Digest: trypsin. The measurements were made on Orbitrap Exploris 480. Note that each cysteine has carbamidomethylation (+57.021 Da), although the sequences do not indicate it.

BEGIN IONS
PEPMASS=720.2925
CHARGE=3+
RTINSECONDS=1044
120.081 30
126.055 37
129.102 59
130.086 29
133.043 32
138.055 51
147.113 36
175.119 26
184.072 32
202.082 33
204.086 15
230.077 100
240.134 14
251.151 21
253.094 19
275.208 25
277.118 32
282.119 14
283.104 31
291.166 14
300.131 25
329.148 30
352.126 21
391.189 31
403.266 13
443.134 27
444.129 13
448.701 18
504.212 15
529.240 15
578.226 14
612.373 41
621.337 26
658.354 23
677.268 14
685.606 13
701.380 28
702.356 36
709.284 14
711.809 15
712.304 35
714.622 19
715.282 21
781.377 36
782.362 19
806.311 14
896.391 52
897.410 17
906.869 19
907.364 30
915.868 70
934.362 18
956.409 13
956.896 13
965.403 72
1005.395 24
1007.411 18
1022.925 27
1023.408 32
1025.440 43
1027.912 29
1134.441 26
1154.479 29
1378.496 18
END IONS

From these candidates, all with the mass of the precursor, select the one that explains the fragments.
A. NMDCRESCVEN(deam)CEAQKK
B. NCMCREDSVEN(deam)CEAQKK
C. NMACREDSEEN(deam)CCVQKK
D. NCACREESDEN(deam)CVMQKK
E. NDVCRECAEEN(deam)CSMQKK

NDVCRECAEEN(deam)CSMQKK, choice E. Matched fragment ions of the b and y series: 4 for A, 4 for B, 4 for C, 5 for D and 19 for E.

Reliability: 99%
Peaks accounted for:
129.102  y(1)-18
130.086  y(1)-17
133.043  imm(C(cam))
147.113  y(1)
202.082  a(2)
230.077  b(2)
275.208  y(2)
329.148  b(3)
391.189  y(6)(2+)
403.266  y(3)
448.701  y(7)(2+)
504.212  y(8)-18(2+)
621.337  y(5)
714.622  parent-17(3+)
781.377  y(6)
896.391  y(7)
906.869  y(14)-18(2+)
907.364  y(14)-17(2+)
915.868  y(14)(2+)
934.362  b(7)
956.409  y(15)-18(2+)
956.896  y(15)-17(2+)
965.403  y(15)(2+)
1005.395  b(8)
1007.411  y(8)-18
1022.925  y(16)(2+)
1025.440  y(8)
1134.441  b(9)
1154.479  y(9)
1378.496  b(11)